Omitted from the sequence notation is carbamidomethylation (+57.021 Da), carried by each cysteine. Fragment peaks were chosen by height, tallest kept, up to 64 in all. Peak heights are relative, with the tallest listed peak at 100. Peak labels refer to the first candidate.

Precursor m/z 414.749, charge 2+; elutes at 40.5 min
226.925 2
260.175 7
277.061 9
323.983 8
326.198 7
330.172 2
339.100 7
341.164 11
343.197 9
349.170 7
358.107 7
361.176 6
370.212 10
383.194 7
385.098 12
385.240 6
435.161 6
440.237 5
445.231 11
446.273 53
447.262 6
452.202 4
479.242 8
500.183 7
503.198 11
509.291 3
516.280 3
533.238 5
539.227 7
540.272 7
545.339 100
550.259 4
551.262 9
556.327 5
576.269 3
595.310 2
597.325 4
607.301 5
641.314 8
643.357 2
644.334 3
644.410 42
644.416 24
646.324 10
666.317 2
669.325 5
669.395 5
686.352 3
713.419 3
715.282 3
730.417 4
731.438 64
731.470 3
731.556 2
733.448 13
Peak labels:
- y4, 446.273
- y5 +V, 545.339
- y6 +V, 644.410
- y7 +S, 731.438
- y3-NH3, 330.172
- y7-H2O, 713.419
Candidate peptides: {"PSVVVTAR": "firm"}
Mods: none
Theoretical neutral mass: 827.4865 Da
Cleavages seen: 4 of 7
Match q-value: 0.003
From protein: Probable branched-chain-amino-acid aminotransferase (CCNA_01818, A0A0H3CAD9)
Species: Caulobacter vibrioides
Stretches of unproven order: V5-R8

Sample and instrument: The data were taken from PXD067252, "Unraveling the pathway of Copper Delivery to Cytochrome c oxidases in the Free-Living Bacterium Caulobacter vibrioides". Taxon: Caulobacter vibrioides NA1000. The sample: strain: NA1000; material: whole cells. The proteins were cleaved with trypsin. The mass spectrometer was timsTOF Pro.